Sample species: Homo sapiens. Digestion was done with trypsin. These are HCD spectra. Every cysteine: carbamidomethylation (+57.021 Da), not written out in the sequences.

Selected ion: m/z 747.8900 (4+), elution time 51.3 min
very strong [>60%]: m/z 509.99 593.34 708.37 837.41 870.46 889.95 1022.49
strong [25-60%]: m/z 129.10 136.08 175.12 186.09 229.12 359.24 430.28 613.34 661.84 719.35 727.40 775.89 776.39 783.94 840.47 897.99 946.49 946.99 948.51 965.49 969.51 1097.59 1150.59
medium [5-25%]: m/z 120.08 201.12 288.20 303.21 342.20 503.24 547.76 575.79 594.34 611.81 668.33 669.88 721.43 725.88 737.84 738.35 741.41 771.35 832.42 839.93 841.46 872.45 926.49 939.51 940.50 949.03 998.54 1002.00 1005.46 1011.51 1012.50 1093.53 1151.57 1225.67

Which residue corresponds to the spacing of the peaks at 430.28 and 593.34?
Here the gap is 163.06, a match for tyrosine (Y) with its residue mass of 163.06.

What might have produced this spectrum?
KKVVLDGEEVQIDILDTAGQEDYAAIR
Estimated confidence: fairly confident

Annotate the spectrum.
175.12	y1
288.20	y2
359.24	y3
430.28	y4
593.34	y5
708.37	y6
837.41	y7
965.49	y8
1022.49	y9
1093.53	y10
129.10	b2^2
998.54	b9
1225.67	b11
613.34	b11^2
669.88	b12^2
727.40	b13^2
783.94	b14^2
840.47	b15^2
897.99	b16^2
948.51	b17^2
1005.46	y9-NH3
503.24	y9-NH3^2
939.51	b17-H2O^2
186.09	internal GQ
201.12	internal LD-CO
229.12	internal LD
342.20	internal IDI
136.08	immonium Y